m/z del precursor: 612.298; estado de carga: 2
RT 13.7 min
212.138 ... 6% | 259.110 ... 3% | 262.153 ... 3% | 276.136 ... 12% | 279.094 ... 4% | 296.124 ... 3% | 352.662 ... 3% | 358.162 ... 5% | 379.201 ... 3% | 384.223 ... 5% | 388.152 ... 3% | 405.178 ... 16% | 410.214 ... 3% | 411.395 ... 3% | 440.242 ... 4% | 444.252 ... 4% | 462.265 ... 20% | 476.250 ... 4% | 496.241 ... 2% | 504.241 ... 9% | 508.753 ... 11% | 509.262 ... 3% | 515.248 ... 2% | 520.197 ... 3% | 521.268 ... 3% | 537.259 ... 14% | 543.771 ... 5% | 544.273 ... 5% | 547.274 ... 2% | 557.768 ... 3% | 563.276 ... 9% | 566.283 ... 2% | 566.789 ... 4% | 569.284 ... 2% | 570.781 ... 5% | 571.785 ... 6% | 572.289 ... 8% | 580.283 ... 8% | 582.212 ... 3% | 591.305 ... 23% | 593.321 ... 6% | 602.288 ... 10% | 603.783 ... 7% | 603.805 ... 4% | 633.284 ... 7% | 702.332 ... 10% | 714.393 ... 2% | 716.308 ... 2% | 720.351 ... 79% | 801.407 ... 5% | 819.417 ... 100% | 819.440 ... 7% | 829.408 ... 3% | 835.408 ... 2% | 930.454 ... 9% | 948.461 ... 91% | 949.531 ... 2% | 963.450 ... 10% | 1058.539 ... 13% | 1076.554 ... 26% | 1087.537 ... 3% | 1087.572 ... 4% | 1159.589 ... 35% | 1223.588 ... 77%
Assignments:
* 212.138 = b2-CH4SO
* 259.110 = b2-NH3
* 262.153 = y2
* 276.136 = b2
* 358.162 = internal EVE
* 388.152 = b3-NH3
* 405.178 = b3
* 410.214 = y7++
* 444.252 = y4-H2O
* 462.265 = y4
* 476.250 = a4
* 504.241 = b4
* 591.305 = y5
* 603.783 = precursor-NH3++
* 633.284 = b5
* 702.332 = y6-H2O
* 720.351 = y6
* 801.407 = y7-H2O
* 819.417 = y7
* 930.454 = y8-H2O
* 948.461 = y8
* 1058.539 = y9-H2O
* 1076.554 = y9
* 1223.588 = precursor
Match: M[Oxidation]KEVEESISR (prob. 0.99)
PTMs: oxidation on M1
Formula: C49H86N14O20S
Theoretical neutral mass: 1222.5864 Da
Matched intensity: 71%
Bond coverage: 7 of 9
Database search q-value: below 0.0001
Neutral mass: 1222.581 Da

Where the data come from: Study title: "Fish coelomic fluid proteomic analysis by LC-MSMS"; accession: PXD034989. Peptides were generated by digestion with trypsin. For these measurements the instrument was timsTOF Pro.